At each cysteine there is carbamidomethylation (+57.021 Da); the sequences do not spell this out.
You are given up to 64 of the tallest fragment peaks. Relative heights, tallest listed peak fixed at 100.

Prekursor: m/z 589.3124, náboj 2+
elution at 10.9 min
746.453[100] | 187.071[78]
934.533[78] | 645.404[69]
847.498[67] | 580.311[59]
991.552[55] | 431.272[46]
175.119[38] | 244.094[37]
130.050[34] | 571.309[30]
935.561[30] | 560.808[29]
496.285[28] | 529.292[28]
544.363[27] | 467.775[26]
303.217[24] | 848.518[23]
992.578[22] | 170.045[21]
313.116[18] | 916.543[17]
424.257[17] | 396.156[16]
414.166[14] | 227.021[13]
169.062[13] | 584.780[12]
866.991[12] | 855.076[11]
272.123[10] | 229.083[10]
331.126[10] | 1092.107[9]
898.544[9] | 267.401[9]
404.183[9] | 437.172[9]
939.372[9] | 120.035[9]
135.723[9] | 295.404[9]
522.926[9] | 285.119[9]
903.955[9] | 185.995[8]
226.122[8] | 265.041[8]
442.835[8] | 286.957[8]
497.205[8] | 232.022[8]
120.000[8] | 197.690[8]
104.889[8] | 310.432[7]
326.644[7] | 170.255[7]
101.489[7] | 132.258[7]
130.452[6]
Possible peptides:
* GQ(deam)GSTTTLQKR 99%
Share of listed intensity explained: 63%; Source protein: Thyroglobulin (TG, P01266); Organism: Homo sapiens; Measured neutral mass: 1176.610 Da
Assigned peaks: 169.06 -> b2-H2O; 170.05 -> b2-NH3; 175.12 -> y1; 187.07 -> b2; 244.09 -> b3; 303.22 -> y2; 313.12 -> b4-H2O; 331.13 -> b4; 414.17 -> b5-H2O; 424.26 -> y7++; 431.27 -> y3; 467.78 -> y8++; 496.29 -> y9++; 544.36 -> y4; 560.81 -> y10++; 580.31 -> precursor-H2O++; 645.40 -> y5; 746.45 -> y6; 847.50 -> y7; 934.53 -> y8; 991.55 -> y9

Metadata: The sample is from Homo sapiens. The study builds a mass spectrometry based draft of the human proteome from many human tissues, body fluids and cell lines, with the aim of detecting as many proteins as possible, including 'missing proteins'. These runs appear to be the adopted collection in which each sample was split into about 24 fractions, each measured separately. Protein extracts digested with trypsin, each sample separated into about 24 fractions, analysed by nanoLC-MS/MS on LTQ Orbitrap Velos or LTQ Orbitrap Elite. The proteins underwent trypsin digestion. How were the ions fragmented? By HCD.